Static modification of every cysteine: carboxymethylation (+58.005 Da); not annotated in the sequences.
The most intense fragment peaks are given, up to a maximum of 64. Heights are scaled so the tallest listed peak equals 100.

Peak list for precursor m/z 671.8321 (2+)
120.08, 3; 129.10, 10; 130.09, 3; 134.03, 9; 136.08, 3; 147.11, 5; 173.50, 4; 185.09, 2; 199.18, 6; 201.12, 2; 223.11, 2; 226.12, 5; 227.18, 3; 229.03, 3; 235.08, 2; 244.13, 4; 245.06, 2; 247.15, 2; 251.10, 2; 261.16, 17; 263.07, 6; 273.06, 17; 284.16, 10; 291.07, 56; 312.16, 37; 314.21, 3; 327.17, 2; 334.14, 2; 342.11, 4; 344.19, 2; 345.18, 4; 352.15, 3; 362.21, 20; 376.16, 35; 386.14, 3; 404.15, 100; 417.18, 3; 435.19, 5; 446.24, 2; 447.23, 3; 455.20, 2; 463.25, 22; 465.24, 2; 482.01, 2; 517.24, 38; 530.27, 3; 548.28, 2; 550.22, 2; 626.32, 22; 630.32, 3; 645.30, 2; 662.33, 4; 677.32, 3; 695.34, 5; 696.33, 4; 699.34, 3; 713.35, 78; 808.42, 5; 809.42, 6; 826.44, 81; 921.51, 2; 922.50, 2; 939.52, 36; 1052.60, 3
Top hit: (fo)-TCLLISYTTNK, probable
Modified residues: formylation on the N-terminus | Chemical formula: C58H95N13O21S | Monoisotopic mass: 1341.6486 Da | Intensity explained: 83% | Bond coverage: 9 of 10 | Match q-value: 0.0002 | Observed mass: 1341.650 Da
Explained peaks:
* 147.11 = y1
* 261.16 = y2
* 362.21 = y3
* 463.25 = y4
* 626.32 = y5
* 713.35 = y6
* 826.44 = y7
* 939.52 = y8
* 1052.60 = y9
* 291.07 = b2
* 404.15 = b3
* 517.24 = b4
* 630.32 = b5
* 129.10 = y1-H2O
* 130.09 = y1-NH3
* 244.13 = y2-NH3
* 344.19 = y3-H2O
* 345.18 = y3-NH3
* 695.34 = y6-H2O
* 696.33 = y6-NH3
* 808.42 = y7-H2O
* 921.51 = y8-H2O
* 273.06 = b2-H2O
* 386.14 = b3-H2O
* 699.34 = b6-H2O
* 263.07 = a2
* 376.16 = a3
* 199.18 = int(LL-CO)
* 201.12 = int(IS)
* 223.11 = int(SY-CO)
* 227.18 = int(LL)
* 251.10 = int(SY)
* 314.21 = int(LIS)
* 334.14 = int(SYT-H2O)
* 352.15 = int(SYT)
* 465.24 = int(ISYT)
* 136.08 = Imm-Y

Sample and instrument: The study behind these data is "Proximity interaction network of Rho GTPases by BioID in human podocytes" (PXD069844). The biological material was derived from Homo sapiens. The sample: material: immortalized podocytes, streptavidin pulldown; treatment: BioID bait Cdc42; genotype: wild type. Proteins were subjected to digestion with trypsin. Mass spectrometer: Orbitrap Fusion.